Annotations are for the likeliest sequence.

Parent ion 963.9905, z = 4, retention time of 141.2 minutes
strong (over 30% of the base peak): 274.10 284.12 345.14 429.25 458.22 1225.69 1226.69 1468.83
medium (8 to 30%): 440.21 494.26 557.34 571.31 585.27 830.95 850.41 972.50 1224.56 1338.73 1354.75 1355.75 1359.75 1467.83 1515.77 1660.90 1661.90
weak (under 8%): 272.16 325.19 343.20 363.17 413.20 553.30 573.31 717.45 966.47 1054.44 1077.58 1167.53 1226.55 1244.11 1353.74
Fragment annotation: 272.16: int(TLG), 284.12: int(PGE), 325.19: int(PLN), 363.17: int(TNF), 429.25: y4, 494.26: int(PIPGE), 557.34: y5, 585.27: int(PGEPGF), 830.95: y15^2, 850.41: b15^2, 972.50: y18^2, 1054.44: b9, 1077.58: y20^2, 1167.53: b10, 1224.56: b11, 1359.75: y12, 1660.90: y15, 1661.90: y15 13C
Possible identities:
* SQGEKEMYTLGITNFPIPGEPGFPLNAMYLKPANK, high
Modified residues: none
Elemental formula: C176H270N42O51S2
Precursor mass error: +1.6 ppm
Explained intensity: 35%
Bond coverage: 9 of 34
Order not shown by the fragments: S1-T9, I12-F15, P16-I17, P18-E20, P21-F23, P24-L30, P32-K35

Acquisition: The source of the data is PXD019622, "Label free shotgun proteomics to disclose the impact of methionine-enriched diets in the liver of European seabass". The sample under study is from Dicentrarchus labrax. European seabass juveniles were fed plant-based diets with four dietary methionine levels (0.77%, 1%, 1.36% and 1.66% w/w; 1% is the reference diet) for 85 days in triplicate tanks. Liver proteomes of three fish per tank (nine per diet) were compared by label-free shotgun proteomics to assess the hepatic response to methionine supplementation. Conditions of this sample: material: liver; time: 85 days of feeding. Protein cleavage by trypsin. The mass spectrometer was Q Exactive.